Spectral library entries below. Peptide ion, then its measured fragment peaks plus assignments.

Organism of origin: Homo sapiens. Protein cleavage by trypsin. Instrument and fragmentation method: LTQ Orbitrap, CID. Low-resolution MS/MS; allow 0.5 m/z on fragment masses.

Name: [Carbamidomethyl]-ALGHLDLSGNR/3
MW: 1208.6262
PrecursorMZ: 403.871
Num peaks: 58
157.08 2
169.18 2
175.07 2
195.07 2
205.10 2
214.15 14 a2
217.15 5 y4++
233.09 2
242.08 3 b2
273.69 1
274.48 1
289.36 1
308.37 2
309.53 1
310.29 3
322.33 1
332.73 7 b6++
333.38 2
346.21 16 y3
347.31 2
352.84 3
356.07 1
359.43 1
366.79 3
373.51 2
375.32 3
376.62 2
377.48 2
378.86 1
410.24 4
423.59 3
433.27 21 y4
436.24 3 b4
455.02 7
456.38 1
458.34 1
460.37 2
464.26 1
467.31 7
475.87 14 y9-H2O++
484.85 100 y9++
505.45 1
513.41 3
532.40 5
536.25 1
538.52 2
541.40 28 y10++
546.34 4 y5
547.44 3
548.49 1
551.27 1
574.35 10
619.38 3
661.39 2
664.45 5 b6
732.53 4
774.49 2
777.56 1
ID confidence: 85%

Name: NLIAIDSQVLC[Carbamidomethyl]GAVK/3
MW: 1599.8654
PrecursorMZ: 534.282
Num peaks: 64
200.20 11 a2
218.18 5
228.27 17 b2
246.31 9 y2
289.26 55
324.36 20 b3-NH3 or y6++
331.29 6
341.37 23 b3
360.33 9
374.19 21
388.40 11
412.38 23 b4
414.02 7
419.37 10 b8-H2O++
420.56 5
437.51 5
440.54 5
446.53 6
463.14 13
463.76 6
477.86 28 b9++
480.36 10
481.37 9
487.09 5
489.43 18
495.24 7
495.90 20
496.54 19
498.68 8
501.14 36
503.03 9
506.32 7
508.32 5
509.29 6
595.43 7 y11++
601.31 8
613.46 8
614.46 16 b11++
622.18 8
631.02 34 y12++
640.50 6 b6
643.06 10 b12++
643.74 5
646.54 9
647.50 96 y6
658.45 7
668.63 24
669.76 9
674.84 14
675.91 10
677.72 5
678.53 29 b13++ or y13-H2O++
686.14 8
687.46 100 y13++
727.80 29
728.52 8
740.18 6
742.23 6
744.60 5
746.54 27 y7
751.49 10
837.66 8
855.51 33 b8
954.63 14 b9
ID confidence: 99%